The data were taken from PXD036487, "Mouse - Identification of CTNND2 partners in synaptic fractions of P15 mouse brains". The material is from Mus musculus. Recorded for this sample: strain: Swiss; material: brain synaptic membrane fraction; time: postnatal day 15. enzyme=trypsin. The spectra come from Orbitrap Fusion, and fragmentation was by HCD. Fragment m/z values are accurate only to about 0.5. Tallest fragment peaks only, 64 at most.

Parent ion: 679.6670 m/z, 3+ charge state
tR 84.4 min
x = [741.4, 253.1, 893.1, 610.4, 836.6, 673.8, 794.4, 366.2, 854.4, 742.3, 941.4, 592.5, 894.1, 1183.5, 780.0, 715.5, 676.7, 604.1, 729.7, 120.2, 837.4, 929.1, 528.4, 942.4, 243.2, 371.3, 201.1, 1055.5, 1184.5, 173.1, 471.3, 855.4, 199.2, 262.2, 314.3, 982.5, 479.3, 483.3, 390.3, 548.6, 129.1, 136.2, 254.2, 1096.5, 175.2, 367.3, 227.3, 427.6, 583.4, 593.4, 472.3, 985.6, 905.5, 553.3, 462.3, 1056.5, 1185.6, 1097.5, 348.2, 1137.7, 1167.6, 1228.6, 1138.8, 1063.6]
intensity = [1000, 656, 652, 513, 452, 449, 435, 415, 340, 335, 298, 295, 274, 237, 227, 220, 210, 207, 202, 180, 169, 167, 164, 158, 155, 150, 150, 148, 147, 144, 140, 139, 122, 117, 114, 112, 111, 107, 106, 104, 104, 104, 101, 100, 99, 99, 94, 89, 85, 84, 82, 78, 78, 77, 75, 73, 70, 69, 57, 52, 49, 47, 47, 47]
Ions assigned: 390.3 y3+ +SRK | 553.3 y4+ +Y | 610.4 y5+ +G | 741.4 y6+ +M | 371.3 y6++ | 854.4 y7+ +I | 982.5 y8+ +Q | 1096.5 y9+ +N | 715.5 y12++ +DAF | 780.0 y13++ +E | 836.6 y14++ +L | 893.1 y15++ +L | 253.1 b2+ +DH | 366.2 b3+ +L | 479.3 b4+ +L | 794.4 b7+ +EDA | 941.4 b8+ +F | 471.3 b8++ | 1055.5 b9+ +N | 528.4 b9++ | 1183.5 b10+ +Q | 592.5 b10++ | 129.1 y1-H2O+ | 348.2 b3-H2O+ | 583.4 b10-H2O++ | 673.8 precursor-H2O+++ | 136.2 immonium Y | 367.3 b3+ isotope | 742.3 y6+ isotope | 855.4 y7+ isotope | 942.4 b8+ isotope | 1056.5 b9+ isotope | 1097.5 y9+ isotope | 1184.5 b10+ isotope
Candidate peptides:
  DHLLEDAFNQIMGYSRK, 99%
Chemical formula: C89H137N25O28S | Theoretical neutral mass: 2035.9786 Da | Mass error: +0.3 ppm | Matched intensity: 71% | Backbone bonds with an ion: 12 of 16 | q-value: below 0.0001 | Source protein: E3 ubiquitin-protein ligase HECW2 (Hecw2, Q6I6G8) | Position in protein: 1229-1245 | Taxon: Mus musculus